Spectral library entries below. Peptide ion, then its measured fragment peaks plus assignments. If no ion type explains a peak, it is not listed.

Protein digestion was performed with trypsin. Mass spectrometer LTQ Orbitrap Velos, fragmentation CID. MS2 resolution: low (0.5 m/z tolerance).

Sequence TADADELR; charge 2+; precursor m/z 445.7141
m/z=145.04; h=9; annotation=a2
m/z=173.05; h=15; annotation=b2
m/z=175.13; h=1; annotation=y1
m/z=288.18; h=11; annotation=b3 or y2
m/z=341.07; h=10; annotation=b4-H2O
m/z=359.30; h=7; annotation=b4
m/z=417.31; h=3; annotation=y3
m/z=436.80; h=16; annotation=precursor-H2O++
m/z=474.22; h=2; annotation=b5
m/z=532.35; h=13; annotation=y4
m/z=533.40; h=1; annotation=y4 isotope
m/z=603.39; h=16; annotation=y5
m/z=604.44; h=2; annotation=y5 isotope
m/z=718.44; h=100; annotation=y6
m/z=719.42; h=14; annotation=y6 isotope
m/z=789.46; h=2; annotation=y7
How sure: 99%

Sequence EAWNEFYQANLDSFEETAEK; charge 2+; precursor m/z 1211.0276
m/z=448.25; h=10; annotation=y4
m/z=577.27; h=11; annotation=y5
m/z=612.28; h=30; annotation=b5-H2O
m/z=706.32; h=15; annotation=y6
m/z=759.36; h=20; annotation=b6-H2O
m/z=853.41; h=20; annotation=y7
m/z=940.49; h=56; annotation=y8 or b7
m/z=1051.40; h=14; annotation=b8-NH3
m/z=1055.47; h=65; annotation=y9
m/z=1056.51; h=20; annotation=y9 isotope
m/z=1068.57; h=21; annotation=b8
m/z=1111.31; h=31; annotation=y18++
m/z=1121.64; h=22; annotation=b9-H2O
m/z=1139.48; h=32; annotation=b9
m/z=1140.67; h=10; annotation=b9 isotope
m/z=1168.63; h=30; annotation=y10
m/z=1169.69; h=11; annotation=y10 isotope
m/z=1282.64; h=100; annotation=y11
m/z=1283.64; h=38; annotation=y11 isotope
m/z=1348.69; h=23; annotation=b11-H2O
m/z=1353.66; h=94; annotation=y12
m/z=1354.69; h=47; annotation=y12 isotope
m/z=1366.75; h=29; annotation=b11
m/z=1367.77; h=15; annotation=b11 isotope
m/z=1464.71; h=36; annotation=b12-NH3 or y13-NH3
m/z=1481.75; h=78; annotation=y13
m/z=1482.66; h=45; annotation=y13 isotope
m/z=1644.78; h=68; annotation=y14
m/z=1645.76; h=36; annotation=y14 isotope
m/z=1791.94; h=22; annotation=y15
m/z=1792.95; h=22; annotation=y15 isotope
How sure: 99%

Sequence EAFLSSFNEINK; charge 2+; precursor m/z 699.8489
m/z=261.14; h=6; annotation=y2
m/z=330.14; h=7; annotation=b3-H2O
m/z=348.13; h=16; annotation=b3
m/z=374.28; h=7; annotation=y3
m/z=443.25; h=10; annotation=b4-H2O
m/z=461.26; h=10; annotation=b4
m/z=503.30; h=9; annotation=y4
m/z=526.46; h=7; annotation=y9++
m/z=530.28; h=16; annotation=b5-H2O
m/z=548.30; h=10; annotation=b5
m/z=590.97; h=8; annotation=y10-H2O++
m/z=617.39; h=33; annotation=y5
m/z=618.43; h=7; annotation=y5 isotope
m/z=690.76; h=14; annotation=precursor-H2O++
m/z=746.52; h=7; annotation=y6-H2O
m/z=764.46; h=22; annotation=y6
m/z=765.44; h=10; annotation=y6 isotope
m/z=851.50; h=47; annotation=y7
m/z=852.46; h=19; annotation=y7 isotope
m/z=921.57; h=8; annotation=y8-NH3
m/z=938.52; h=100; annotation=y8
m/z=939.55; h=48; annotation=y8 isotope
m/z=1007.54; h=7; annotation=b9-H2O
m/z=1051.59; h=21; annotation=y9
m/z=1052.65; h=11; annotation=y9 isotope
m/z=1120.50; h=6; annotation=b10-H2O
m/z=1138.63; h=8; annotation=b10
m/z=1139.62; h=6; annotation=b10 isotope
m/z=1252.54; h=6; annotation=b11
How sure: 99%